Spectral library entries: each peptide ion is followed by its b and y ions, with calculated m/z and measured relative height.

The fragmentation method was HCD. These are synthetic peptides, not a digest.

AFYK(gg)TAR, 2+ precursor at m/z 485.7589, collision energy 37
- 175.119 26.00 y1
- 219.113 13.00 b2
- 246.156 6.00 y2
- 295.174 2.00 y4 2+
- 347.204 39.99 y3
- 376.706 6.00 y5 2+
- 589.342 50.98 y4
- 752.405 100.00 y5
- 899.473 6.00 y6

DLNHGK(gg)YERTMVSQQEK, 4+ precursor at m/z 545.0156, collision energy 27
- 147.113 8.00 y1
- 229.118 9.00 b2
- 276.155 3.00 y2
- 310.156 4.00 y5 2+
- 359.690 2.00 y6 2+
- 390.193 2.00 b6 2+
- 404.214 4.00 y3
- 443.550 2.00 b10 3+
- 487.230 2.00 b11 3+
- 532.273 6.00 y4
- 547.607 2.00 y12 3+
- 553.785 3.00 y9 2+
- 591.949 2.00 b14 3+
- 612.300 12.00 y14 3+
- 618.306 7.00 y10 2+
- 619.305 32.01 y5
- 650.315 100.00 y15 3+
- 664.821 5.00 b10 2+
- 688.009 6.00 y16 3+
- 699.838 27.00 y11 2+
- 718.373 7.00 y6
- 730.341 15.00 b11 2+
- 779.875 7.00 b12 2+
- 823.391 2.00 b13 2+
- 849.413 10.00 y7
- 887.420 2.00 b14 2+

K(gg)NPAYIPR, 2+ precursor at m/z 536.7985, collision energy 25
- 175.119 2.00 y1
- 272.172 11.00 y2
- 357.188 20.00 b2
- 358.708 3.00 y6 2+
- 385.256 6.00 y3
- 525.278 1.00 b4
- 548.319 6.00 y4
- 619.356 3.00 y5
- 688.341 4.00 b5
- 716.409 100.00 y6
- 801.425 5.00 b6